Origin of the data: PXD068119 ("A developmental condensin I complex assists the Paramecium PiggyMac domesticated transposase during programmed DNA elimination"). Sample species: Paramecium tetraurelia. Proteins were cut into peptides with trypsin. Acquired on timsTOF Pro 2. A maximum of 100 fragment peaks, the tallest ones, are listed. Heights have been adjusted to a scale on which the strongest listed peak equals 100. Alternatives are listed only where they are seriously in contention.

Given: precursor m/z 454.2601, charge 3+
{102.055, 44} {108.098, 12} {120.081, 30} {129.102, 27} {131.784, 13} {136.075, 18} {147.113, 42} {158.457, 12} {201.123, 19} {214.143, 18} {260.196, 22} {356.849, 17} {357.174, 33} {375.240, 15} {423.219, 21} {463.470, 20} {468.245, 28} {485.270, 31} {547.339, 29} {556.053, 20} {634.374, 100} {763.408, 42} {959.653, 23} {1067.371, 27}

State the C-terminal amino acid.
K (lysine).

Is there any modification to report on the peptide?
Modifications to report: none.

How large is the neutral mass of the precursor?
The calculation (m/z − 1.00728) × 3 returns 1359.758 Da.

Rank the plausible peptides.
KIDQLESSSIIK (secure, 99%)

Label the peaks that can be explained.
102.055: E immonium; 129.102: y1-H2O; 147.113: y1; 201.123: SI internal; 260.196: y2; 357.174: IDQ internal; 468.245: b4-NH3; 485.270: b4; 547.339: y5; 634.374: y6; 763.408: y7

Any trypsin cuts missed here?
1 skipped, after K1.